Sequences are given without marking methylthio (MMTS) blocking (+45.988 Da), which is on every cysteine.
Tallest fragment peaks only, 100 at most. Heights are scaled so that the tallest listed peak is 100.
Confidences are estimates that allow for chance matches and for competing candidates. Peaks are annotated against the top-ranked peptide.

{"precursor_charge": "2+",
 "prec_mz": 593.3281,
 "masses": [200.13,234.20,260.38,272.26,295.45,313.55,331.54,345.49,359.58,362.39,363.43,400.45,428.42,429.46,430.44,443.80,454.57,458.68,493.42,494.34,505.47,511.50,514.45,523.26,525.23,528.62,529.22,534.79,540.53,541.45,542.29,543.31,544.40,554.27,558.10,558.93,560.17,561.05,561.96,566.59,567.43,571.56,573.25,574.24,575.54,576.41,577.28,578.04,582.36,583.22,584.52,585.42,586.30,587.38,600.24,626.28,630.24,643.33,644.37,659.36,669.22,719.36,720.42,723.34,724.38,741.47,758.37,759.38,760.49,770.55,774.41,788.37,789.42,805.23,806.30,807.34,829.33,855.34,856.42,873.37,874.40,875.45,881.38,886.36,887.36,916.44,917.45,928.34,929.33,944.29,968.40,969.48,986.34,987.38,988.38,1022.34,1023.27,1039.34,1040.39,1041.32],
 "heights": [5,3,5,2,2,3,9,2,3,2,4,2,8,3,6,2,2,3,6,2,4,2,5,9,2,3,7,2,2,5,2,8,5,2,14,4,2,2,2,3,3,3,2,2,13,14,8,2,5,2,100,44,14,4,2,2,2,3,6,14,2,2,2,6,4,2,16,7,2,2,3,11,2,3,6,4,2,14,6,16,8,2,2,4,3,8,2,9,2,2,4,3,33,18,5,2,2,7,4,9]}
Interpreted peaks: 543.31 y5; 558.10 y10++; 584.52 prec-H2O++; 643.33 b6; 644.37 y6; 723.34 b7-NH3; 724.38 b7-NH3 isotope; 758.37 y7; 759.38 y7 isotope; 855.34 b8; 873.37 y8; 874.40 y8 isotope; 986.34 y9; 987.38 y9 isotope
Call: AKLDNTPDLAK (secure)
Elemental formula: C51H88N14O18
Theoretical neutral mass: 1184.6401 Da
Precursor mass error: +1.3 ppm
Bond coverage: 7 of 10
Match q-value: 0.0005
Protein's organism: Bemisia tabaci

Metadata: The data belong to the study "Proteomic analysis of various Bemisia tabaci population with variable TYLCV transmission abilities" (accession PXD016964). Derived from Bemisia tabaci. The enzyme used for digestion was trypsin. The instrument was LTQ Orbitrap Velos. Fragment m/z values are accurate only to about 0.5.